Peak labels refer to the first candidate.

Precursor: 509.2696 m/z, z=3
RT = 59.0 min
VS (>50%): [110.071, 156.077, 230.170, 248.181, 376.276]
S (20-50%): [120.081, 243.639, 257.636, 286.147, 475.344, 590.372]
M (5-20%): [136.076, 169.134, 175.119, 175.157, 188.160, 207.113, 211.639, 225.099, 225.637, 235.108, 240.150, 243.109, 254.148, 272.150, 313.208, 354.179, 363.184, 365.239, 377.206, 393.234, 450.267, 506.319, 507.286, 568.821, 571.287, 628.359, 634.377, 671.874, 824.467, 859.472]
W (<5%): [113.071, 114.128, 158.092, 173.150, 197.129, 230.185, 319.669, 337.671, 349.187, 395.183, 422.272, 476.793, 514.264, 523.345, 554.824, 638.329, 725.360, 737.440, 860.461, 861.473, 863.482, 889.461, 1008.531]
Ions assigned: H immonium at 110.07, F immonium at 120.08, intact tag at 230.17, b(2)++ at 257.64, b(3)++ at 286.15, y(1) at 376.28, b(1) at 377.21, b(5)++ at 395.18, b(2)-CH4SO at 450.27, y(2) at 475.34, b(3)-CH4SO at 507.29, b(2) at 514.26, b(3) at 571.29, y(3) at 590.37, b(4)-CH4SO at 638.33, b(5)-CH4SO at 725.36, y(4) at 737.44, y(5) at 824.47
Possible peptides:
1. (+229.16)-M(+15.99)HGMSFDVK(+229.16), very strong, 99%
Modifications: a TMT 6/10/11-plex tag on the N-terminus, oxidation on M1 and a TMT 6/10/11-plex tag on K9 | Molecular formula: C61[13C]8H110N14[15N]2O18S2 | Calculated monoisotopic mass: 1524.7835 Da | Error: +2.3 ppm | Explained intensity: 49% | Bonds covered: 8 of 8 | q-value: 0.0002 | Source protein: DNA excision repair protein ERCC-5 (ERCC5, P28715) | Location: 314-322 | Organism: Homo sapiens | Neutral mass: 1524.787 Da | Order taken from the database: none

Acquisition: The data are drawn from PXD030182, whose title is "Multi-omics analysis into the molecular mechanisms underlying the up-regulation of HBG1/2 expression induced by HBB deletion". Sample from Homo sapiens. The study asks how homozygous knockout of HBB in the human erythroid progenitor cell line HUDEP2 leads to up-regulation of HBG1/2 (fetal globin). Wild-type and HBB-knockout cells (three biological replicates each) were compared by ATAC-seq, RNA-seq, TMT-labelled proteomics and TiO2-enriched phosphoproteomics. The proteins underwent trypsin digestion. Instrument = LTQ Orbitrap; fragmentation = HCD.